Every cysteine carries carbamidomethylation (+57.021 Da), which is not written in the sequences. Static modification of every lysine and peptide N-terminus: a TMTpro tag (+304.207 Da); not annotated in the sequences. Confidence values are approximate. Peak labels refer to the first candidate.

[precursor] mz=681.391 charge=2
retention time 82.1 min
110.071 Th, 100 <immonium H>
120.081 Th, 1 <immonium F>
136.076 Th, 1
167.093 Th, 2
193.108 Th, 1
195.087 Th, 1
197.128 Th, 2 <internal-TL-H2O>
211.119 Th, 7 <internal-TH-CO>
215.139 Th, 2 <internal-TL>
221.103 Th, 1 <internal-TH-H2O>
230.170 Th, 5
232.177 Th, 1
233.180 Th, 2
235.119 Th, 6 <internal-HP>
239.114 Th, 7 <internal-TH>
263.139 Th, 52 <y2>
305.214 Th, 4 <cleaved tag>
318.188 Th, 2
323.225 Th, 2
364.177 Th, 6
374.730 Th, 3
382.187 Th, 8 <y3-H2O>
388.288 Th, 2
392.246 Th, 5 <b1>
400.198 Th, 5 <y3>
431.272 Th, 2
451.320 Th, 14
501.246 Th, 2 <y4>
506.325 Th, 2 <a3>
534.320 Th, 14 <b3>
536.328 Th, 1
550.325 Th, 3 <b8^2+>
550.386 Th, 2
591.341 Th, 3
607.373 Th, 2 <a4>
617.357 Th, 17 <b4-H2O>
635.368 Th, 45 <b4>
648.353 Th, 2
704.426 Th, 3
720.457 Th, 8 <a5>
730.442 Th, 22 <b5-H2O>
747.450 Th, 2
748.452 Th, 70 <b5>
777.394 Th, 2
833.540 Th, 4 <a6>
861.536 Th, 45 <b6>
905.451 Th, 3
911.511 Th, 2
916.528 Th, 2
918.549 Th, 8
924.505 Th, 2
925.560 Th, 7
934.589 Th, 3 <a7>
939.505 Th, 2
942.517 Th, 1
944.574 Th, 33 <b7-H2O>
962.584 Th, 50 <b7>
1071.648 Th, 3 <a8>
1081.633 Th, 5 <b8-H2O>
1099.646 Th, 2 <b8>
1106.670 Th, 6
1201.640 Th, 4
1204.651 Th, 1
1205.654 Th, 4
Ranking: {"SAATLITHPF": "99%"}
Chemical formula: C57[13C]7H101N13[15N]2O17; Theoretical neutral mass: 1360.7675 Da; Intensity explained: 84%; Backbone bonds with an ion: 7 of 9; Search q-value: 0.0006; Cleavage: one end was not made by the enzyme; Order taken from the database: P9-F10

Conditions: Taxonomy: Rattus norvegicus. Recorded for this sample: material: hippocampus; time: young adult (8 weeks old at start); tmt mix: ethanol gavage and water gavage rats; fraction: 8. Digestion was done with trypsin. Spectrometer: Q Exactive HF.